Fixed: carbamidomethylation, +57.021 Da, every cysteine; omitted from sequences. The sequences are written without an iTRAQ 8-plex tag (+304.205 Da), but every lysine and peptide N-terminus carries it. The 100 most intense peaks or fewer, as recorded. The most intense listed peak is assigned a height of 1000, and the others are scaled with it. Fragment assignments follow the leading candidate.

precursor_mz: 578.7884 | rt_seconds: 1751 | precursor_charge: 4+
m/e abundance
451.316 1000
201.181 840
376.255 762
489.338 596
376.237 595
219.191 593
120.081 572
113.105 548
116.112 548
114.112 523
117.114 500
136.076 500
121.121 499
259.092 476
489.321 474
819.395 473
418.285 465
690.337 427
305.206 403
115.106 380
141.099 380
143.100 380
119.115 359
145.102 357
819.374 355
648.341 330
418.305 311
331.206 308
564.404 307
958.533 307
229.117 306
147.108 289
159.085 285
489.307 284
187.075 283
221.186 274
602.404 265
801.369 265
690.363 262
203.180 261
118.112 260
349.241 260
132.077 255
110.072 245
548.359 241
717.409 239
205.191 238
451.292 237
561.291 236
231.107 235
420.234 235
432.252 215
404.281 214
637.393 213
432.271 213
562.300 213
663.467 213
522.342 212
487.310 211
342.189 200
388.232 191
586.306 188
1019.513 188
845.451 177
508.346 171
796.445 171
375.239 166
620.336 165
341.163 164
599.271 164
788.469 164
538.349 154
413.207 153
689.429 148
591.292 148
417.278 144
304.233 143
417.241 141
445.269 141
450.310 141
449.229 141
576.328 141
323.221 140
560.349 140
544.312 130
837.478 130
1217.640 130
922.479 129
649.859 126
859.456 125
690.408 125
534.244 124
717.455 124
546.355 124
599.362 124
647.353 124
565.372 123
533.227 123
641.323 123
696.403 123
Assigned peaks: 331.206: y3, 432.252: y4, 561.291: y5, 690.337: y6, 819.374: y7, 1019.513: y9, 376.255: b1, 489.338: b2, 602.404: b3, 717.455: b4, 788.469: b5, 801.369: y7-18, 958.533: b7-18, 113.105: reporter ion, 114.112: reporter ion, 115.106: reporter ion, 116.112: reporter ion, 117.114: reporter ion, 118.112: reporter ion, 119.115: reporter ion, 121.121: reporter ion
Peptide call: ALIDATSSETSLEEETGVR
ID confidence: 0.99
Mods: only the fixed ones
Formula: C89[13C]7H162N25[15N]O39
Monoisotopic mass: 2311.1698 Da
Mass error: -19.6 ppm
Bond coverage: 11 of 18

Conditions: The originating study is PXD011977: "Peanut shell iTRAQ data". Taxonomy: Arachis hypogaea. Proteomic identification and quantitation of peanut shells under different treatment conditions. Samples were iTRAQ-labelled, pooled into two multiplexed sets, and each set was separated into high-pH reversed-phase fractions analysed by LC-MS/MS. Recorded for this sample: run type: fraction series; material: shell; extract: high-pH reversed-phase peptide fraction; itraq channels: mixed treatment conditions. Cleaved with trypsin. Acquisition was done on TripleTOF 5600.